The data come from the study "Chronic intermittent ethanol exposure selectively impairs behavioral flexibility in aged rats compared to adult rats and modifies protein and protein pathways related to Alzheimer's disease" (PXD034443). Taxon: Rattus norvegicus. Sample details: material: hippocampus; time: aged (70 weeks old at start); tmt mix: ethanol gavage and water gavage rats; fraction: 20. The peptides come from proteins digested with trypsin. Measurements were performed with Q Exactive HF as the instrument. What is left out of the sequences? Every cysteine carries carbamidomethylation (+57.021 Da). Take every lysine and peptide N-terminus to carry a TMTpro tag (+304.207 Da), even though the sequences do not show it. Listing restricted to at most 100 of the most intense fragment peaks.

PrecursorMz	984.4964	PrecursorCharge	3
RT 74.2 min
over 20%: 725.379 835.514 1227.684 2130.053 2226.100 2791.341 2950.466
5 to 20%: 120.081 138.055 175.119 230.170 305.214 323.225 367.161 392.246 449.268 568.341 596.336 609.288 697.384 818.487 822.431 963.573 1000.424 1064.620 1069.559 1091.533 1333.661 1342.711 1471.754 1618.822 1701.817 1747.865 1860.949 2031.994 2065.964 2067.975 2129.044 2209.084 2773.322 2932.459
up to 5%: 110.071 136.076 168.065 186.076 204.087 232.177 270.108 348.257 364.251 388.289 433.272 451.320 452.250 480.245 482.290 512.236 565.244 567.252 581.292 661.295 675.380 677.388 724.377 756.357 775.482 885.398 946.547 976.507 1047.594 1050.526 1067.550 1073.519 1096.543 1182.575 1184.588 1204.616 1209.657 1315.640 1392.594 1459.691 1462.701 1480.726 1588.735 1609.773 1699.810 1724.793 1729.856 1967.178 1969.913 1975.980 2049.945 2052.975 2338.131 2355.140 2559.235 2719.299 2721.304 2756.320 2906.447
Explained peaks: y1 = 175.12, y4 = 835.51, y5 = 963.57, y5²⁺ = 482.29, y6 = 1064.62, y7 = 1227.68, y8 = 1342.71, y9 = 1471.75, y10 = 1618.82, y11 = 1747.87, y12 = 1860.95, y13 = 1975.98, y15 = 2130.05, b1 = 392.25, b2 = 449.27, b3 = 596.34, b4 = 725.38, b5 = 822.43, b7 = 976.51, b8 = 1091.53, b9 = 1204.62, b10 = 1333.66, b11 = 1480.73, b12 = 1609.77, b13 = 1724.79, y4-NH3 = 818.49, y5-NH3 = 946.55, y6-NH3 = 1047.59, y11-H2O = 1729.86, y16-H2O = 2209.08, y17-H2O = 2338.13, b8-H2O = 1073.52, b10-H2O = 1315.64, a1 = 364.25, a3 = 568.34, a4 = 697.38, PGD internal = 270.11, PPGD internal = 367.16, PPGDI internal = 480.25, PGDIE internal = 512.24, PPGDIE internal = 609.29, imm(F) = 120.08, imm(Y) = 136.08, cleaved tag = 305.21
Candidates:
  SGFEPPGDIEFEDYTQPMKR	99%
PTMs: only the fixed ones | Matched intensity: 48% | Cleavages seen: 16 of 19 | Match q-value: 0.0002 | From protein: Formin-binding protein 1 (Fnbp1, Q8R511) | Location: 274-293 | Order not shown by the fragments: P6-G7, P17-K19